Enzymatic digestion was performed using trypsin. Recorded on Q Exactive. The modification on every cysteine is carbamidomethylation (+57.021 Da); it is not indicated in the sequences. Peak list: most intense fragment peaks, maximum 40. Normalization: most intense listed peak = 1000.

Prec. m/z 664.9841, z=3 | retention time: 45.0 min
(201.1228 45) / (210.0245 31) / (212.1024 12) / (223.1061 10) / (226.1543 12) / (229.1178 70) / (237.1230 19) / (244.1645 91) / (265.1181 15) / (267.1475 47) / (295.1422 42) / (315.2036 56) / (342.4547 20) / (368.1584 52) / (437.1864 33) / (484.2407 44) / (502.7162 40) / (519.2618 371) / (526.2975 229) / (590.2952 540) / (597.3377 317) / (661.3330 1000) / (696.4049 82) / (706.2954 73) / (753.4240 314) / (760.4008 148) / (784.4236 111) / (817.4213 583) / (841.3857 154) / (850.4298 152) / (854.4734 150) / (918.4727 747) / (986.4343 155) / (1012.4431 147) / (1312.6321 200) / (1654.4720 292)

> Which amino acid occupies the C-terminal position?
It is lysine (K).

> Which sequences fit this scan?
VESASYFGYATGVAAGM(+15.99)APK (0.99)

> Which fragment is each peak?
y7 = 661.33, y10 = 918.47, y9 = 817.42, y6 = 590.30, y5 = 519.26, y7-CH4SO = 597.34, y9-CH4SO = 753.42, y6-CH4SO = 526.30, b9-H2O = 986.43, y10-CH4SO = 854.47, y8 = 760.40, y2 = 244.16, y8-CH4SO = 696.40, b2 = 229.12, y3 = 315.20, int. YFG = 368.16, a2 = 201.12, y2-H2O = 226.15, y4-NH3 2+ = 223.11

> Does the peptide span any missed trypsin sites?
Zero missed sites.

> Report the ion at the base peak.
The peak at m/z 661.3330 is assigned to y7, which represents the last 7 residues (AAGMAPK), charge 1+.

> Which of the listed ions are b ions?
b2.

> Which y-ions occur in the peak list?
y2, y3, y5, y6, y7, y8, y9 and y10.